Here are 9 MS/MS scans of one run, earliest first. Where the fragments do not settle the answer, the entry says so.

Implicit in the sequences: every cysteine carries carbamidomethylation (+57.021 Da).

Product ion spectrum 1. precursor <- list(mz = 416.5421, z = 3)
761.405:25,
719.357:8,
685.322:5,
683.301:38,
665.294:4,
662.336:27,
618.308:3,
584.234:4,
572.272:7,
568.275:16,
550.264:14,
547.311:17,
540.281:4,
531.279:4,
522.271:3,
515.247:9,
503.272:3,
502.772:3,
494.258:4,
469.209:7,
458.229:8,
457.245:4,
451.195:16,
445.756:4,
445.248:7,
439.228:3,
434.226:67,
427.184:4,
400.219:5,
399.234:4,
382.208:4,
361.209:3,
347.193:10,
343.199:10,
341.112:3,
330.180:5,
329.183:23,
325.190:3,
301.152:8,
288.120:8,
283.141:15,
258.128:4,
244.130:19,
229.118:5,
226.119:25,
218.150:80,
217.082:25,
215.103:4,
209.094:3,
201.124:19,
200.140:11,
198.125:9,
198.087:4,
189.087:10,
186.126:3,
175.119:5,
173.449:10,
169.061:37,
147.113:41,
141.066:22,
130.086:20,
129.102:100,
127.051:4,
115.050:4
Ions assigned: 147.11 y1, 218.15 y2, 347.19 y3, 434.23 y4, 547.31 y5, 662.34 y6, 761.41 y7, 502.77 y9++, 531.28 y10++, 129.10 y1-H2O, 130.09 y1-NH3, 200.14 y2-H2O, 201.12 y2-NH3, 329.18 y3-H2O, 494.26 y9-NH3++, 522.27 y10-H2O++, 169.06 b2-H2O, 341.11 b4-H2O, 469.21 b5-H2O, 568.28 b6-H2O, 683.30 b7-H2O, 115.05 int(GG), 189.09 int(SE-CO), 215.10 int(VD), 217.08 int(SE), 229.12 int(DI), 244.13 int(N[Deamidated]K), 288.12 int(SEA), 301.15 int(GN[Deamidated]K), 343.20 int(N[Deamidated]KV), 400.22 int(GN[Deamidated]KV), 458.23 int(N[Deamidated]KVD), 503.27 y9++ isotope
Candidate: EGGN[Deamidated]KVDISEAK (near certain, 98%)
PTMs: deamidation on N4
Calculated monoisotopic mass: 1246.6041 Da
Bonds covered: 9 of 11
Residues the ladder does not order: E1-G2, N4-K5

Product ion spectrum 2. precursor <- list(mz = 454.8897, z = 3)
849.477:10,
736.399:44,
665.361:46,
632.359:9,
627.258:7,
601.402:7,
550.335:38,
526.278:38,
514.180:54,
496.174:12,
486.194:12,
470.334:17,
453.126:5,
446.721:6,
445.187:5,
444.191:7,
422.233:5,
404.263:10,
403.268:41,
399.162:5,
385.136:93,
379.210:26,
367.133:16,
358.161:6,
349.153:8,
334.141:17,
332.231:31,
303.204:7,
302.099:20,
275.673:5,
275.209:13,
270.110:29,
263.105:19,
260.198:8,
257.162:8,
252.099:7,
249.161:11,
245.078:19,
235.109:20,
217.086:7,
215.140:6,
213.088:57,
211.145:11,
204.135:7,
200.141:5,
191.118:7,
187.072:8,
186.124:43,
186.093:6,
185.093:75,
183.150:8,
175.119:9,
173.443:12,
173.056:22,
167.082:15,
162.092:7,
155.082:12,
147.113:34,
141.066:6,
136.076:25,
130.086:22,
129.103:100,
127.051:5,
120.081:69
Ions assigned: 147.11 y1, 275.21 y2, 332.23 y3, 403.27 y4, 550.34 y5, 275.67 y5++, 665.36 y6, 736.40 y7, 849.48 y8, 213.09 b2, 270.11 b3, 385.14 b4, 514.18 b5, 627.26 b6, 129.10 y1-H2O, 130.09 y1-NH3, 252.10 b3-H2O, 496.17 b5-H2O, 185.09 a2, 173.06 int(GD), 186.12 int(GK), 187.07 int(AD), 235.11 int(DF-CO), 245.08 int(DE), 257.16 int(AGK), 263.11 int(DF), 302.10 int(GDE), 334.14 int(ADF), 358.16 int(DEL), 120.08 immonium F
Candidate: [Delta:H(2)C(2)]-DAGDELADFAGKK (very likely, 90%)
PTMs: an acetaldehyde adduct on the N-terminus
Calculated monoisotopic mass: 1361.6463 Da
Bonds covered: 11 of 12
Residues the ladder does not order: D1-A2

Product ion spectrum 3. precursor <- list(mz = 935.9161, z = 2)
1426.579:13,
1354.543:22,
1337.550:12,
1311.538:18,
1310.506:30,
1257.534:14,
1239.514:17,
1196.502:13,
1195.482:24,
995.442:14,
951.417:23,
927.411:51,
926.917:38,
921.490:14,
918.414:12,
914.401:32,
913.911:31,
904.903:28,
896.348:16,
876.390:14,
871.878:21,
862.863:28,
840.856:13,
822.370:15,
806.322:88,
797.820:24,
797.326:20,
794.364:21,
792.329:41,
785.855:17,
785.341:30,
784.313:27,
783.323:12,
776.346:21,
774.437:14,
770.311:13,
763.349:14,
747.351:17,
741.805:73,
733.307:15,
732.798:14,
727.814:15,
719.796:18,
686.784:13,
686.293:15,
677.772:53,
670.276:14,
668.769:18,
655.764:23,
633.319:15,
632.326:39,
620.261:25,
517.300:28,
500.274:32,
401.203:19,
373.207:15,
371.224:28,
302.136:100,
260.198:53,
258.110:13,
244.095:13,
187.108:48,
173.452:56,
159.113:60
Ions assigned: 260.20 y2, 517.30 y4, 632.33 y5, 747.35 y6, 876.39 y7, 1257.53 y10, 785.34 y14++, 187.11 b2, 302.14 b3, 401.20 b4, 995.44 b10, 1239.51 b12, 1354.54 b13, 371.22 y3-H2O, 500.27 y4-NH3, 620.26 y10-H2O++, 1311.54 y11-NH3, 655.76 y11-H2O++, 776.35 y14-H2O++, 159.11 a2, 373.21 a4, 926.92 parent-H2O++, 927.41 parent-NH3++, 244.10 int(DQ), 258.11 int(QE)
Candidate: SVDVAAATLEEDDQELK, carrying a calcium ion in place of two protons (+37.947 Da) at an undetermined site (very likely, 90%)

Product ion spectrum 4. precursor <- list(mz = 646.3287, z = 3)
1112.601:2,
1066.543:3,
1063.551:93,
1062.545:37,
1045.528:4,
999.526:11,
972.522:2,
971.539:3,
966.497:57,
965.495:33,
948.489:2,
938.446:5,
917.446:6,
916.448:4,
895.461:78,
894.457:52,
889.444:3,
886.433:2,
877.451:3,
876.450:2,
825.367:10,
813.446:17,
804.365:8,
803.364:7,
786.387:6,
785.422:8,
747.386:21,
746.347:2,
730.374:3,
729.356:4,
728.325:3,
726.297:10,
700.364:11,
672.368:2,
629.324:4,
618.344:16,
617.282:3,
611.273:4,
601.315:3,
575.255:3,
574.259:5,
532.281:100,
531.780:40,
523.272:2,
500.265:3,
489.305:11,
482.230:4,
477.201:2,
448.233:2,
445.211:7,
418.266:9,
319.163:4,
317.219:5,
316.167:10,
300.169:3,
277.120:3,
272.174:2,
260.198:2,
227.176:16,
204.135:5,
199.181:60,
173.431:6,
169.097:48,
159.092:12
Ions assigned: 204.14 y2, 319.16 y3, 482.23 y4, 611.27 y5, 726.30 y6, 825.37 y7, 938.45 y8, 629.32 b5, 700.36 b6, 813.45 b7, 999.53 b8, 500.27 b8++, 1112.60 b9, 672.37 a6, 971.54 a8, 159.09 immonium W
Candidate: LTREEAIWLVN[Deamidated]EYDGK (very likely, 90%)
PTMs: deamidation on N11
Calculated monoisotopic mass: 1935.9578 Da
Bonds covered: 10 of 15
Residues the ladder does not order: L1-E5, G15-K16

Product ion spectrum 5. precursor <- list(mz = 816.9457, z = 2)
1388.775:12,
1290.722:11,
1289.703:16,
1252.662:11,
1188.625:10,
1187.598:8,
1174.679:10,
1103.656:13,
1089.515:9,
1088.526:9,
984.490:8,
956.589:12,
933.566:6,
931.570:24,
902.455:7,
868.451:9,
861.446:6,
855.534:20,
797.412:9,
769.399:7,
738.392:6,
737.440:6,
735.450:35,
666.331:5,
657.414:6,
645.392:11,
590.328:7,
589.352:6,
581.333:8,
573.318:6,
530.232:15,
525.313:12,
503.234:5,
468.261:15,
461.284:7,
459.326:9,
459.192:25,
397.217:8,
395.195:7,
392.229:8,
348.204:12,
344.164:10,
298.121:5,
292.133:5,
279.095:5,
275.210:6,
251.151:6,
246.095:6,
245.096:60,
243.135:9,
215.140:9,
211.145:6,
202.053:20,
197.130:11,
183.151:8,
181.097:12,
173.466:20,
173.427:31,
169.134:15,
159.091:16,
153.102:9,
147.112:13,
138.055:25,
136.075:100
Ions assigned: 147.11 y1, 275.21 y2, 459.33 y4, 855.53 y7, 956.59 y8, 1103.66 y9, 1174.68 y10, 1289.70 y11, 1388.78 y12, 245.10 b2, 344.16 b3, 459.19 b4, 530.23 b5, 181.10 b2-CH4SO, 468.26 int(PIWA), 159.09 immonium W
Candidate: [Delta:H(2)C(2)]-AM[Oxidation]VDAFTPIWALKK (very likely, 90%)
PTMs: an acetaldehyde adduct on the N-terminus and oxidation on M2
Calculated monoisotopic mass: 1631.8745 Da
Bonds covered: 9 of 13
Residues the ladder does not order: A1-M2, P8-W10, A11-L12

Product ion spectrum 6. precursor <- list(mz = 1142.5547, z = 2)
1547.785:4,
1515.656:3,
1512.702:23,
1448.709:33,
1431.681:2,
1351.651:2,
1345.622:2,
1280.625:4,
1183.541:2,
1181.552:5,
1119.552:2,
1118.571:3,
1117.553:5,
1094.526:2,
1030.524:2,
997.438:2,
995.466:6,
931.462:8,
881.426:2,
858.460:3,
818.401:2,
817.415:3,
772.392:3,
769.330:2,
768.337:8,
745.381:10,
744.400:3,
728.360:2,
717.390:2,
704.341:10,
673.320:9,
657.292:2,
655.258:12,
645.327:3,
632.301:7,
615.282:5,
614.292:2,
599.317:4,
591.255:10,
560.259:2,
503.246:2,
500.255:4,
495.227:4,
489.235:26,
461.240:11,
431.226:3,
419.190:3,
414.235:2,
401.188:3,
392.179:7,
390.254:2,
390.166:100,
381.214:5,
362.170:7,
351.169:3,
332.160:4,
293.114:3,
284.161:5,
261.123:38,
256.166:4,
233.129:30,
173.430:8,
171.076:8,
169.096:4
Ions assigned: 351.17 y3, 495.23 y5, 655.26 y6, 768.34 y7, 881.43 y8, 995.47 y9, 1094.53 y10, 1181.55 y11, 1512.70 y14, 171.08 b2, 284.16 b3, 381.21 b4, 673.32 b6, 772.39 b7, 431.23 y5-CH4SO, 591.26 y6-CH4SO, 704.34 y7-CH4SO, 931.46 y9-CH4SO, 1280.63 y12-CH4SO, 1547.79 y15-CH4SO, 256.17 a3, 645.33 a6
Candidate: [Acetyl]-AGIPYEVPAYSVNIICGSGM[Oxidation]K (very likely, 90%)
PTMs: acetylation on the N-terminus and oxidation on M20
Calculated monoisotopic mass: 2283.0915 Da
Bonds covered: 13 of 20
Residues the ladder does not order: A1-G2, Y5-E6, P8-Y10, G17-S18, G19-K21

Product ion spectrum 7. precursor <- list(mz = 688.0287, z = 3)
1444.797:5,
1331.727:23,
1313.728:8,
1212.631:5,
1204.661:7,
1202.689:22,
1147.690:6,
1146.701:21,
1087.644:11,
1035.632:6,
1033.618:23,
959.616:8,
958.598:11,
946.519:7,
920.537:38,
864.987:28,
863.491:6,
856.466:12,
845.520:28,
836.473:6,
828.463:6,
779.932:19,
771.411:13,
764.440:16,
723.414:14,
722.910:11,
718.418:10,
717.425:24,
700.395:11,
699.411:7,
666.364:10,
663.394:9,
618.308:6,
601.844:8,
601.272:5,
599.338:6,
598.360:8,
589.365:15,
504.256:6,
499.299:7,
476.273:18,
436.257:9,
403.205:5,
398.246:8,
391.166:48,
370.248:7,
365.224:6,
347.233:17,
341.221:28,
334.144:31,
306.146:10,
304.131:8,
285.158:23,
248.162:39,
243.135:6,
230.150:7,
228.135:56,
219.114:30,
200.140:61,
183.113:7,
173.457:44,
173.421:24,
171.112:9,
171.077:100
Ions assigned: 248.16 y2, 347.23 y3, 476.27 y4, 589.37 y5, 717.43 y6, 845.52 y7, 958.60 y8, 1087.64 y9, 1202.69 y10, 601.84 y10++, 1331.73 y11, 666.36 y11++, 1444.80 y12, 722.91 y12++, 779.93 y13++, 836.47 y14++, 864.99 y15++, 946.52 y16++, 171.08 b2, 334.14 b3, 391.17 b4, 504.26 b5, 618.31 b6, 230.15 y2-H2O, 699.41 y6-H2O, 700.40 y6-NH3, 1313.73 y11-H2O, 771.41 y13-NH3++, 856.47 y15-NH3++, 601.27 b6-NH3, 306.15 a3, 200.14 int(LN-CO), 228.14 int(LN), 243.14 int(LE), 285.16 int(GLN), 341.22 int(LNL), 370.25 int(LKQ), 398.25 int(GLNL), 723.41 y12++ isotope
Candidate: [Delta:H(2)C(2)]-SGYGLNLEDELKQLEVTK (very likely, 85%)
PTMs: an acetaldehyde adduct on the N-terminus
Calculated monoisotopic mass: 2061.0630 Da
Bonds covered: 15 of 17
Residues the ladder does not order: S1-G2, T17-K18

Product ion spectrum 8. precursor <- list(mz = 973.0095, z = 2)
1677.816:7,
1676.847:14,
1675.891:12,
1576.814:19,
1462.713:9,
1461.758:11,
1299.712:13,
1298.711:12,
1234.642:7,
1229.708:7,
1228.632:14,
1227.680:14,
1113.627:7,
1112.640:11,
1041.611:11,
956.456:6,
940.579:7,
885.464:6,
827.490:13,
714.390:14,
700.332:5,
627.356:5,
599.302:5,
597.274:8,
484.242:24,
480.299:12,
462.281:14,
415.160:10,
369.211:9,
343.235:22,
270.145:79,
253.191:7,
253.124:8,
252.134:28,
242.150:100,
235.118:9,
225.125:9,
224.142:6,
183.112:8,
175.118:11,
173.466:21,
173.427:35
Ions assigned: 343.24 y3, 480.30 y4, 627.36 y5, 714.39 y6, 827.49 y7, 940.58 y8, 1041.61 y9, 1112.64 y10, 1227.68 y11, 1298.71 y12, 1461.76 y13, 1576.81 y14, 1675.89 y15, 270.15 b2, 369.21 b3, 484.24 b4, 462.28 y4-H2O, 252.13 b2-H2O, 700.33 b6-H2O, 242.15 a2, 235.12 int(HP), 1299.71 y12 isotope
Candidate: [Acetyl]-NIVDYADATILSFHPVK (very likely, 85%)
PTMs: acetylation on the N-terminus
Calculated monoisotopic mass: 1943.9993 Da
Bonds covered: 13 of 16
Residues the ladder does not order: N1-I2, P15-K17

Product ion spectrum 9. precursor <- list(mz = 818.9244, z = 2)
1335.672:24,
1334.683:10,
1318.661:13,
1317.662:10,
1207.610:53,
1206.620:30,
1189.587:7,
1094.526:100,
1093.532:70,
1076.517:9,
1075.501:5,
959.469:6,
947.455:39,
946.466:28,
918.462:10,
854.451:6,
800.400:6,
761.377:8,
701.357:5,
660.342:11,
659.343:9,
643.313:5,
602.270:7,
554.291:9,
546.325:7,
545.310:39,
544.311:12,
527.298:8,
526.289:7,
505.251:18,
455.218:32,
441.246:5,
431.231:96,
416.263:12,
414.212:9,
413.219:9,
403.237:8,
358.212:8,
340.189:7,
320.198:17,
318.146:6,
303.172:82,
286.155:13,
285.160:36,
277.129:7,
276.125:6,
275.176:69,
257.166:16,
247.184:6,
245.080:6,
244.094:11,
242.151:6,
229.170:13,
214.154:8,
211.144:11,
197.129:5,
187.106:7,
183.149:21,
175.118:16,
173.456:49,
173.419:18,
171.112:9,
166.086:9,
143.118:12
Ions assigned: 175.12 y1, 416.26 y3, 545.31 y4, 659.34 y5, 946.47 y8, 1093.53 y9, 1206.62 y10, 303.17 b2, 431.23 b3, 544.31 b4, 1334.68 b11, 286.16 y2-NH3, 527.30 y4-H2O, 800.40 y7-NH3, 1076.52 y9-NH3, 1189.59 y10-NH3, 285.16 b2-H2O, 413.22 b3-H2O, 1075.50 b9-NH3, 1317.66 b11-NH3, 275.18 a2, 403.24 a3, 214.15 int(QI-CO), 242.15 int(QI), 244.09 int(NE), 1318.66 b11-NH3 isotope
Candidate: [Acetyl]-IFQIFEGTNEIQR (likely, 80%)

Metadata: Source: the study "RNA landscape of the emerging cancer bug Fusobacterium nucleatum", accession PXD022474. The analysed material came from Fusobacterium nucleatum subsp. nucleatum ATCC 23726. Conditions of this sample: strain: ATCC 23726. Protein cleavage by trypsin. Instrument used: Orbitrap Fusion. Fragmentation used: HCD.